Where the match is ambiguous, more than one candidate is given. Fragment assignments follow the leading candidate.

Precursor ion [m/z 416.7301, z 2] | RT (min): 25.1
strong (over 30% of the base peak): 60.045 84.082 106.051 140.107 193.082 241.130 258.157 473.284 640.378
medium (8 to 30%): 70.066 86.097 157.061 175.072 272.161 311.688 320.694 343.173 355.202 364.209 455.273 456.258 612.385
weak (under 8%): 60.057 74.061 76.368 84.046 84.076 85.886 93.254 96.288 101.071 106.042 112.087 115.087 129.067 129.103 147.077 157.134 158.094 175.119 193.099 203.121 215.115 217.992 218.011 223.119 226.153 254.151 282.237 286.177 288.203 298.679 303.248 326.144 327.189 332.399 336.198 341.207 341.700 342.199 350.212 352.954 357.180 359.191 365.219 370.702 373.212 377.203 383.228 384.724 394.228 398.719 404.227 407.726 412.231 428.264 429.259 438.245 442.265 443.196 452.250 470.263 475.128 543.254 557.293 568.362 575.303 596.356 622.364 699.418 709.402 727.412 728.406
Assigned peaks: {"60.045": "immonium S", "70.066": "immonium P", "74.061": "a1", "106.051": "y1", "112.087": "immonium R-NH3", "175.072": "y2-H2O", "193.082": "y2", "241.130": "b2-NH3", "254.151": "int(K(prop)S-H2O)", "258.157": "b2", "272.161": "int(K(prop)S)", "286.177": "int(TK(prop))", "311.688": "b5-H2O(2+)", "320.694": "b5(2+)", "359.191": "y3-H2O", "364.209": "b6(2+)", "365.219": "int(PTK(prop)-H2O)", "373.212": "int(TK(prop)S)", "377.203": "y3", "383.228": "int(PTK(prop))", "407.726": "p-H2O(2+)", "428.264": "a4", "438.245": "b4-H2O", "456.258": "b4", "470.263": "int(PTK(prop)S)", "557.293": "y5-H2O", "575.303": "y5", "612.385": "a5", "622.364": "b5-H2O", "640.378": "b5", "699.418": "a6", "709.402": "b6-H2O", "727.412": "b6"}
Match: TRPTK(prop)SS
Reliability: 90%
Modified residues: propionylation on K5
Formula: C34H61N11O13
Monoisotopic mass: 831.4450 Da
Precursor error: +0.7 ppm
Matched intensity: 51%
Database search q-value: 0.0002
Observed mass: 831.446 Da

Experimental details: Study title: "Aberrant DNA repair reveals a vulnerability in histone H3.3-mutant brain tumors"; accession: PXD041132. Species: Homo sapiens. Conditions of this sample: strain: U2OS; material: cells (histone gel bands from total extract). Proteolysis was carried out with trypsin. The fragmentation method was HCD, and the measurements were made on Q Exactive HF.